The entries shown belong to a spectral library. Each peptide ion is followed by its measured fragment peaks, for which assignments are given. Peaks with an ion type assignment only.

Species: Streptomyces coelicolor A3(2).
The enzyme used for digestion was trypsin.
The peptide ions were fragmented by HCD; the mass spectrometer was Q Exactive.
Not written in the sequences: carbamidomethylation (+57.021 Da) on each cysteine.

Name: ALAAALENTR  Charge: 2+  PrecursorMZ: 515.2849
102.055 78 immonium E
112.086 62 immonium R-NH3
115.086 157 internal AA-CO
143.081 212 internal AA
157.132 999 a2
158.091 73 y1-NH3
175.118 253 y1
185.127 726 b2
214.117 161 internal AAA
216.096 43 internal NT
243.132 49 internal LE
256.163 373 b3
259.138 63 y2-NH3
276.164 25 y2
299.206 63 a4
327.201 82 b4
373.179 88 y3-NH3
390.206 177 y3
502.219 26 y4-NH3
519.248 250 y4
614.315 44 y5-H2O
615.310 55 y5-NH3
632.331 340 y5
703.369 503 y6
774.404 345 y7
845.441 576 y8
Certainty: high